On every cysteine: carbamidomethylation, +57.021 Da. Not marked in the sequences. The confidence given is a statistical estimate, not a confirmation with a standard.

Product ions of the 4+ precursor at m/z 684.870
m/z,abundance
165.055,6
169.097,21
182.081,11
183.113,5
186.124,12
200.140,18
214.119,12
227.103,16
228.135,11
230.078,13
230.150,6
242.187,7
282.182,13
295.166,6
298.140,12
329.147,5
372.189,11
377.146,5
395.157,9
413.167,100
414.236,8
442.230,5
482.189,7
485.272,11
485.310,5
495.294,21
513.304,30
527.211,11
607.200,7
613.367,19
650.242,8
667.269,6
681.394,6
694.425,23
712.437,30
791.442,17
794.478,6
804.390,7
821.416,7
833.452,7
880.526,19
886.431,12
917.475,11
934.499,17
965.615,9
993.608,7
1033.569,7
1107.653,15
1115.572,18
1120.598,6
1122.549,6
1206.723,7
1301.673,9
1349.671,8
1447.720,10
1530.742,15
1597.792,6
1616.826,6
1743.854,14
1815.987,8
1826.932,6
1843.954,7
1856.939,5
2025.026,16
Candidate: AKGDLKVPAINVNDSVTKSKFDNLY
Confidence: 0.99
Alternatives: n/a
Mods: none; Molecular formula: C122H198N32O39; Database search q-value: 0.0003; Source protein: Adenosylhomocysteinase (ahcy-1, P27604); Position in protein: 171-195; Protein's organism: Caenorhabditis elegans; Neutral mass: 2735.451 Da; Order not fixed by the main ion series: A1-K2, G3-D4, P8-A9, N13-D14, S15-V16, T17-K18, S19-N23
Interpreted peaks:
y1 182.081
y2 295.166
y7 886.431
y9 1115.572
y11 1301.673
y13 1530.742
y15 1743.854
y16 1856.939
y18 2025.026
b2 200.140
b4 372.189
b5 485.272
b6 613.367
b7 712.437
b9 880.526
b10 993.608
b11 1107.653
b12 1206.723
b2-NH3 183.113
b7-H2O 694.425
a10 965.615
PAI internal 282.182
VND internal 329.147
FDN internal 377.146
KGDL internal 414.236
PAINV internal 495.294

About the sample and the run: Material from Caenorhabditis elegans was analysed. The sample: strain: syp-4::ha(ie29); gfp::cosa-1(meIs8); genotype: HA-tagged SYP-4, GFP-tagged COSA-1; material: meiotic nuclei from germline; time: young adult (48 hours after L1); medium: peptone-enriched nematode growth medium with E. coli OP50; treatment: bait: anti-HA antibody (SYP-4::HA); extract: anti-HA immunoprecipitation, in-gel digestion. Protein digestion was performed with chymotrypsin.